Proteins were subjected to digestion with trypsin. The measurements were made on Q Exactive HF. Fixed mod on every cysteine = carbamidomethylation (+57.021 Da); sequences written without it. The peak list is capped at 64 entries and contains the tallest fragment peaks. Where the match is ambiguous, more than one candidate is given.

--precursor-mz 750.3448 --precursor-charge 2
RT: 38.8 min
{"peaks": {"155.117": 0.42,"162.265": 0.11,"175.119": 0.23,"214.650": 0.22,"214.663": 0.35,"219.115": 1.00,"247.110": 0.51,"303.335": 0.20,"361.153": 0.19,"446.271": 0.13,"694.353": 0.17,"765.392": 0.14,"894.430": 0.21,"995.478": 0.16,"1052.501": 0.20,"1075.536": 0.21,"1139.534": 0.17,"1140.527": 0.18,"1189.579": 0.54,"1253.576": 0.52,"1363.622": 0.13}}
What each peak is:
mz,ion
175.12,y1
446.27,y4
694.35,y6
765.39,y7
894.43,y8
995.48,y9
1052.50,y10
1139.53,y11
1253.58,y12
247.11,b2
361.15,b3
1075.54,y11-CH4SO
1189.58,y12-CH4SO
219.12,a2
Proposed peptide: M[+15.9949]VNSGTEATM[+15.9949]SAIR
P(correct): 0.99
Competing matches: none found
Modifications: oxidation on M1 and oxidation on M10
Calculated mass: 1498.6756 Da
Explained intensity: 73%
Bond coverage: 9 of 13
Residues whose order the peaks leave open: M1-V2, T9-M10, S11-I13